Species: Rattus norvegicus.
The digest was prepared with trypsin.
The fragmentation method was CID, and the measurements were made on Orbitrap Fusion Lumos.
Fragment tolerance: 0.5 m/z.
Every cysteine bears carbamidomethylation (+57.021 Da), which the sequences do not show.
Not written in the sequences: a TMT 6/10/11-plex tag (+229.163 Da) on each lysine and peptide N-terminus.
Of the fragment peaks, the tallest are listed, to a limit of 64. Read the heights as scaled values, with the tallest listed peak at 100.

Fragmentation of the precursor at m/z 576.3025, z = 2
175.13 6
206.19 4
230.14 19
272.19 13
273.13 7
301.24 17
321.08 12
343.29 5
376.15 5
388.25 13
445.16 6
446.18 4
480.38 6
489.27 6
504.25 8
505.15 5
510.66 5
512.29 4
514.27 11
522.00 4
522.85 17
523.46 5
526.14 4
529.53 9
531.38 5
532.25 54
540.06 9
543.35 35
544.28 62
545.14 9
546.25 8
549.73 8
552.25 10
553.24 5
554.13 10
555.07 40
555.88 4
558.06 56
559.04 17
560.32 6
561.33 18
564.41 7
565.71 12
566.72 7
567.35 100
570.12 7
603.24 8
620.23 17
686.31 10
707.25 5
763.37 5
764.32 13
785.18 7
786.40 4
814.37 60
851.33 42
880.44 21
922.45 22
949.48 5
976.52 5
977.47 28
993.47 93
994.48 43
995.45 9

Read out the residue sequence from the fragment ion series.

The precursor is at m/z 576.3025, its charge is 2+, and its neutral mass is 1150.590 Da.

y ions: C-terminus first, starting mass water plus a proton (19.018):
y1 175.13: +156.11 = R
y? 620.23: +445.10 = an open gap
y? 707.25: +87.02 = S
y? 764.32: +57.07 = G
y? 851.33: +87.01 = S
MH+ minus the last y ion: 300.27 = A with the terminal +229.16

Beginning at a proton (1.007), read the b ions from the N-terminus:
b1 301.24: +300.23 = A with the terminal +229.16
b2 388.25: +87.01 = S
b3 445.16: +56.91 = G
b4 532.25: +87.09 = S
b6 686.31: +154.06 = a gap (could be G + P, in either order)
b7 814.37: +128.06 = Q
b8 977.47: +163.10 = Y
From the last b ion up to MH+ less water: 156.12 = R

So far the sequence reads ASGS[154.06]QYR, with masses in place of the unread parts.

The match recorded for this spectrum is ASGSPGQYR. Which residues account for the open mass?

154.06 Da is PG, whose residues add up to 154.074.
Calculated mass 1150.593 Da; observed 1150.590 Da.

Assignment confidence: confident, 99%
Annotated peaks: 175.13 is y1, 620.23 is y5, 707.25 is y6, 764.32 is y7, 851.33 is y8, 301.24 is b1, 388.25 is b2, 445.16 is b3, 532.25 is b4, 686.31 is b6, 814.37 is b7, 977.47 is b8, 321.08 is y2-NH3, 603.24 is y5-NH3, 514.27 is b4-H2O, 504.25 is a4, 949.48 is a8, 567.35 is precursor-H2O(2+)